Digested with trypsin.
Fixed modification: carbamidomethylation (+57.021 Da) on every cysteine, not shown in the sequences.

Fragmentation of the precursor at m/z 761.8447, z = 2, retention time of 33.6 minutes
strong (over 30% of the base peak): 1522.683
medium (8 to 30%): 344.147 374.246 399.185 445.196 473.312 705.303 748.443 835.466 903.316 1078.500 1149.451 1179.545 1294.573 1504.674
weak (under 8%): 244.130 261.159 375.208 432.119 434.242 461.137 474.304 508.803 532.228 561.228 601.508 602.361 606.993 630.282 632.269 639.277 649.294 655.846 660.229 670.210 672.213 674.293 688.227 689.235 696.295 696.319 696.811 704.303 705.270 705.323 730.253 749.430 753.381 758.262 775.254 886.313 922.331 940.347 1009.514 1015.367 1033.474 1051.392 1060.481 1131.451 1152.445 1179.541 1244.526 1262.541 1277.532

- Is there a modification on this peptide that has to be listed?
  Yes. Modification(s): phosphorylation on Y5.

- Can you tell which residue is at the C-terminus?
  K = lysine.

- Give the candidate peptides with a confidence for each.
  - LDDTY[Phospho]SFQVINK (confidence 0.99)

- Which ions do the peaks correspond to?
  1522.683 = precursor, 1294.573 = y10, 1078.500 = y8, 835.466 = y7, 344.147 = b3, 748.443 = y6, 473.312 = y4, 1179.545 = y9, 1149.451 = b9, 705.303 = y11²⁺, 374.246 = y3, 445.196 = b4, 922.331 = b7, 775.254 = b6, 1131.451 = b9-H2O, 261.159 = y2, 660.229 = a5, 432.119 = int. TY[Phospho]S, 696.295 = y11-H2O²⁺, 1244.526 = b10-H2O, 670.210 = b5-H2O, 688.227 = b5, 1262.541 = b10, 244.130 = y2-NH3, 1060.481 = y8-H2O, 1277.532 = y10-NH3, 639.277 = y10-NH3²⁺

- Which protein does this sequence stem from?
  HEAT repeat-containing protein 1 (HEATR1, Q9H583), residues 1337 to 1348.